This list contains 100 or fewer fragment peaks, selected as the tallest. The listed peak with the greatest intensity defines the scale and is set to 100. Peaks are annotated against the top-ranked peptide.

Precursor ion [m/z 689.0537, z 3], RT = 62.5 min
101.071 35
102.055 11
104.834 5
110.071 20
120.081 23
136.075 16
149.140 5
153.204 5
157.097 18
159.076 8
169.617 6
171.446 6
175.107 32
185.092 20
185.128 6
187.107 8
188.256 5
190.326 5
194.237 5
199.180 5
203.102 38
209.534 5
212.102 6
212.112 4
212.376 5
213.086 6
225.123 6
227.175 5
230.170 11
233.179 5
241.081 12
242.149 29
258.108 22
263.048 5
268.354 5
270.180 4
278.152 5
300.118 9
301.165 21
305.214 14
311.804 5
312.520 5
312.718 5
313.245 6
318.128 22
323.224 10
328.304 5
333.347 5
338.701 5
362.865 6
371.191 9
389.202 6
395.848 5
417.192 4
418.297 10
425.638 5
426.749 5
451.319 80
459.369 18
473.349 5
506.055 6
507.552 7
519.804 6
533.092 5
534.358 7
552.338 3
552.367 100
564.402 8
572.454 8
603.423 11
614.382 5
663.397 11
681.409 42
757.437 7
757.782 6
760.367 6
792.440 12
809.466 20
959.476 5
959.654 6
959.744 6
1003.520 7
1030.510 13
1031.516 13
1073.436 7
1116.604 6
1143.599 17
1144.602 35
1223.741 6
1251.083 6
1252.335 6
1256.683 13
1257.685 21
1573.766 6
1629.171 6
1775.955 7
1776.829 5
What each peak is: 101.07 is Q immonium, 102.06 is E immonium, 175.11 is a2, 185.09 is b2-H2O, 203.10 is b2, 300.12 is b3-H2O, 305.21 is whole tag, 318.13 is b3, 371.19 is int. LQE, 451.32 is y1, 534.36 is y2-H2O, 552.37 is y2, 663.40 is y3-H2O, 681.41 is y3, 792.44 is y4-NH3, 809.47 is y4, 959.48 is b9, 1030.51 is b10, 1031.52 is b10 13C, 1143.60 is b11, 1256.68 is b12
Top candidate: TTDVEGRLSALLQETK(tmtpro)
Posterior probability: 0.99
Explained intensity: 46%
Backbone bonds with an ion: 9 of 15
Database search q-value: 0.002
Protein's organism: Homo sapiens

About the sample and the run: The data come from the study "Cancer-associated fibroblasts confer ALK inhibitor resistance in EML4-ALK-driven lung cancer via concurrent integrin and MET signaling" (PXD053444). The sample was prepared from Homo sapiens. Proteolysis was carried out with trypsin. Instrument and fragmentation method: Q Exactive, HCD.